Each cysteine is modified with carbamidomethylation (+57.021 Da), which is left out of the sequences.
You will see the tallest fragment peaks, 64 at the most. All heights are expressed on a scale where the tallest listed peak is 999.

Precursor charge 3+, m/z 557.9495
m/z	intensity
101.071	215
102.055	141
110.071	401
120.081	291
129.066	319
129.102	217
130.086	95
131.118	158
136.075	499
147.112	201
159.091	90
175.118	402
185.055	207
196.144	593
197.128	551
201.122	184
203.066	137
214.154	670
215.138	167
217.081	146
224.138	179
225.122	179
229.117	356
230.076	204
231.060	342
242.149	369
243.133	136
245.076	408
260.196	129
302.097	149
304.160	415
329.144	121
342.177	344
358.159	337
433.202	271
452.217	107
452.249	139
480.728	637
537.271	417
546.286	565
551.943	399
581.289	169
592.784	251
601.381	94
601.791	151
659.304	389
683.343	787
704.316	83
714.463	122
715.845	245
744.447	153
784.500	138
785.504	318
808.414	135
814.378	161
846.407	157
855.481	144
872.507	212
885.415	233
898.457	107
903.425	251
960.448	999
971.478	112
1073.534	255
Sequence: QILDELGGYHLEER
P(correct): 99%
Modified residues: none
Molecular formula: C73H114N20O25
Monoisotopic mass: 1670.8264 Da
Error: +0.2 ppm
Share of listed intensity explained: 70%
Cleavages seen: 12 of 13
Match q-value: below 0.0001
From protein: Guanylate cyclase (LOC116296150, A0A6P8HXB2)
Position in protein: 1013-1026
Peak labels:
y1	175.118
y2	304.160
y3	433.202
y4	546.286
y5	683.343
y5++	342.177
y6	846.407
y7	903.425
y7++	452.217
y8	960.448
y8++	480.728
y9	1073.534
y9++	537.271
y10++	601.791
y11++	659.304
y12++	715.845
b2	242.149
y7-H2O	885.415
y10-H2O++	592.784
b2-H2O	224.138
b2-NH3	225.122
b4-H2O	452.249
b5-H2O	581.289
b8-H2O	808.414
b9-H2O	971.478
a1	101.071
a2	214.154
parent-H2O+++	551.943
int. LD-CO	201.122
int. EL-CO	215.138
int. DE-CO	217.081
int. LD	229.117
int. EL	243.133
int. DE	245.076
int. LDE	358.159
immonium E	102.055
immonium H	110.071
immonium Y	136.075

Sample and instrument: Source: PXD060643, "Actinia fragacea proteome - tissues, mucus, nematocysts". The sample analysed here came from Actinia fragacea. The digest was prepared with trypsin. The instrument in this experiment was Q Exactive HF.